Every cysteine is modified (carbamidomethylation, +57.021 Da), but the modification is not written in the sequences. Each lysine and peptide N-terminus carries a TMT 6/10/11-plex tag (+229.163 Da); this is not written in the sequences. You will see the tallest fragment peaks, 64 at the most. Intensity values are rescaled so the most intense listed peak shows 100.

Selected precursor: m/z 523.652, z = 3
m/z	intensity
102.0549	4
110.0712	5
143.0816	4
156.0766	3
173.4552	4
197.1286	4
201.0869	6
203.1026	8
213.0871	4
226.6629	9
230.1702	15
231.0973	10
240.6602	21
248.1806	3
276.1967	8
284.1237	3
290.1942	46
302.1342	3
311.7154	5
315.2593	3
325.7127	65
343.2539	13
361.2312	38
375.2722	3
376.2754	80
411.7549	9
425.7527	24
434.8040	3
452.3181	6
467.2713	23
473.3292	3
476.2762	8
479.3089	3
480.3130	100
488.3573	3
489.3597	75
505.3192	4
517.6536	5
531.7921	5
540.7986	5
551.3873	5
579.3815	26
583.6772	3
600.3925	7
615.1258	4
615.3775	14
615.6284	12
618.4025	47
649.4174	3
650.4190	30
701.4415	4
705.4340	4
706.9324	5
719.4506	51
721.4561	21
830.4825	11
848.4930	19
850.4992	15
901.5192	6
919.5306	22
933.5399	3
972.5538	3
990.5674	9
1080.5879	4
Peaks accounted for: {"y1+ +K": 376.2754, "y2+ +I": 489.3597, "y3+ +E": 618.4025, "y4+ +T": 719.4506, "y5+ +E": 848.4930, "y6+ +A": 919.5306, "y7+ +A": 990.5674, "b1+ +L": 343.2539, "b2+ +H": 480.3130, "b2++": 240.6602, "b3+ +V": 579.3815, "b3++": 290.1942, "b4+ +A": 650.4190, "b4++": 325.7127, "b5+ +A": 721.4561, "b5++": 361.2312, "b6+ +E": 850.4992, "b6++": 425.7527, "b7++ +T": 476.2762, "b8+ +E": 1080.5879, "b8++": 540.7986, "y3-H2O+": 600.3925, "y4-H2O+": 701.4415, "y5-H2O+": 830.4825, "y6-H2O+": 901.5192, "y7-H2O+": 972.5538, "b7-H2O+": 933.5399, "b7-H2O++": 467.2713, "b8-H2O++": 531.7921, "a1+": 315.2593, "a2+": 452.3181, "a3+": 551.3873, "precursor-H2O+++": 517.6536, "int(AA)": 143.0816, "int(AE)": 201.0869, "int(ET-CO)": 203.1026, "int(ET-H2O)": 213.0871, "int(ET)": 231.0973, "int(AET-H2O)": 284.1237, "int(AET)": 302.1342, "immonium E": 102.0549, "immonium H": 110.0712, "intact tag": 230.1702}
Candidates, best first:
  LHVAAETEIK: firm, 99%
Modifications: only the fixed ones; Molecular formula: C65[13C]8H123N15[15N]2O20; Explained intensity: 89%; Cleavages seen: 9 of 9; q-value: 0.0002; Species: Homo sapiens; Precursor neutral mass: 1567.934 Da; Order not shown by the fragments: none

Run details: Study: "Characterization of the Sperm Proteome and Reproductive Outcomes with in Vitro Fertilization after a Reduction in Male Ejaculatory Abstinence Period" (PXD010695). The sample analysed here came from Homo sapiens. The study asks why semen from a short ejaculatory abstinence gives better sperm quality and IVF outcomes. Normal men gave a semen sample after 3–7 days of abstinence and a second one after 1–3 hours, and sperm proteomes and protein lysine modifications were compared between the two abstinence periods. Conditions of this sample: material: sperm from semen; clinical group: normal. The digesting enzyme was trypsin. Peptides were fragmented with HCD and the spectra were recorded on Orbitrap Fusion.